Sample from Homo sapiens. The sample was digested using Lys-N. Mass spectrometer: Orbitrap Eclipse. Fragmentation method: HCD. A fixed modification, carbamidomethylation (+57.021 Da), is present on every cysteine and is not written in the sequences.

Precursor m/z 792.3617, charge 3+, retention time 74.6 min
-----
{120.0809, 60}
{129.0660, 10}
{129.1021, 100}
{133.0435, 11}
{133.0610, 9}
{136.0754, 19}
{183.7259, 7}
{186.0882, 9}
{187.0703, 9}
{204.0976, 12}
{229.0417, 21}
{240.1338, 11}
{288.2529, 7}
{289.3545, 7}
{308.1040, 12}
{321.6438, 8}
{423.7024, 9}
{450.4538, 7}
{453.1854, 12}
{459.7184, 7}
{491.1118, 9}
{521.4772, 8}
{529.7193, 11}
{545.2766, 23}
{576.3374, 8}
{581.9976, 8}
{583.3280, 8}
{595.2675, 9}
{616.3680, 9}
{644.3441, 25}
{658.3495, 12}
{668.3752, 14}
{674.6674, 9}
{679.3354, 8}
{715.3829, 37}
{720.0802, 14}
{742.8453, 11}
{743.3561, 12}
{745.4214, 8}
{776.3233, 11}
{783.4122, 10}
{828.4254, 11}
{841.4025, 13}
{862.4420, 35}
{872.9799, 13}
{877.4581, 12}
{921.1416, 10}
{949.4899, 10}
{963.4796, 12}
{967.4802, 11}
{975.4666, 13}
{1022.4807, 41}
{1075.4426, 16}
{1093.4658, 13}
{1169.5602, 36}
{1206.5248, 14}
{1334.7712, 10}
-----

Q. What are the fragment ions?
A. 120.08 -> imm(F), 133.04 -> imm(C(cam)), 133.06 -> y2, 186.09 -> y3-H2O, 204.10 -> y3, 453.19 -> b8++, 545.28 -> y6, 644.34 -> y7, 715.38 -> y8, 776.32 -> b7, 862.44 -> y9, 1022.48 -> y10, 1075.44 -> b10-H2O, 1169.56 -> y11, 1206.52 -> b11

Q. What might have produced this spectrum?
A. {"KM[Oxidation]EGNAEESTLFCFAVRGQAGG": "99%"}

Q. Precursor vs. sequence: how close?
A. The error is -2.1 ppm, given a calculated m/z of 792.3633.

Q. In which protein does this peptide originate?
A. Clathrin heavy chain 1 (CLTC, Q00610), residues 205 to 226.

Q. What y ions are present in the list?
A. y2, y3, y6, y7, y8, y9, y10 and y11.

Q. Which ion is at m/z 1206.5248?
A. m/z: 1206.5248 | Ion: b11 | Description: the first 11 residues (KMEGNAEESTL), charge 1+